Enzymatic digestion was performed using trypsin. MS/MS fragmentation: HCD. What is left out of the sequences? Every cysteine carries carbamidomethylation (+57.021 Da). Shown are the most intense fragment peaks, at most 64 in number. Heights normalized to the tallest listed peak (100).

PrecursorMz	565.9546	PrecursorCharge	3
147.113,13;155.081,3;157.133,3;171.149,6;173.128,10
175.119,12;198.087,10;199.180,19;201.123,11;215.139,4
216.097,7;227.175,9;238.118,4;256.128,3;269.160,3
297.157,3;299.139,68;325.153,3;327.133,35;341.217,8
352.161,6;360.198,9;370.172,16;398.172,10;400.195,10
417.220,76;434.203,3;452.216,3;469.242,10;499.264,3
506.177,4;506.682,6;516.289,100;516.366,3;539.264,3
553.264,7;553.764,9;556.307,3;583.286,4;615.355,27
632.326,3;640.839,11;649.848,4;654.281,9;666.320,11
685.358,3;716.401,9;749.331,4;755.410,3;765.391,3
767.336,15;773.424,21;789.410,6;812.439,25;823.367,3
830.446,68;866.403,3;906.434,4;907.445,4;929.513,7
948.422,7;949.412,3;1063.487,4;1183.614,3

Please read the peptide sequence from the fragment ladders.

Precursor m/z 565.9546 at 3+ works out to 1694.842 Da neutral mass.

y-ion ladder, read starting at the C-terminus, from H2O plus a proton (19.018):
y1 175.119: +156.101 = R
y3 360.198: +185.079 = tentatively A + N, or G + Q, order unknown
y4 417.220: +57.022 = G
y5 516.289: +99.069 = V
y6 615.355: +99.066 = V
y7 716.401: +101.046 = T
y8 773.424: +57.023 = G
y9 830.446: +57.022 = G
y10 929.513: +99.067 = V
From: last y ion; to: whole peptide (MH+); difference: 766.34 = a gap (residues unknown)

b series (read from the N-terminus; start 1.007, a proton):
b2 327.133: +326.126 = possibly Y + Y
b3 398.172: +71.039 = A
b 767.336: +369.164 = a gap (residues unknown)
b 866.403: +99.067 = V

What the steps support is <326.126>A<369.164>VGGTVVG<185.079>R; they leave the rest open.

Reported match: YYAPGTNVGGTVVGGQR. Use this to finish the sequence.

326.126: YY, 326.127 by calculation
369.164: PGTN, 369.165 by calculation
185.079: GQ, 185.080 by calculation
Its calculated mass is 1694.838 Da, and the precursor gives 1694.842.

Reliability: 99%
Assigned peaks: 175.119 y1 | 360.198 y3 | 417.220 y4 | 516.289 y5 | 615.355 y6 | 716.401 y7 | 773.424 y8 | 830.446 y9 | 929.513 y10 | 649.848 y14++ | 685.358 y15++ | 327.133 b2 | 398.172 b3 | 767.336 b7 | 866.403 b8 | 400.195 y4-NH3 | 499.264 y5-NH3 | 755.410 y8-H2O | 812.439 y9-H2O | 1183.614 y13-H2O | 640.839 y14-H2O++ | 749.331 b7-H2O | 1063.487 b11-H2O | 299.139 a2 | 370.172 a3 | 155.081 int PG | 173.128 int TV-CO | 198.087 int TN-H2O | 201.123 int TV | 216.097 int TN | 238.118 int PGT-H2O | 256.128 int PGT | 469.242 int PGTNV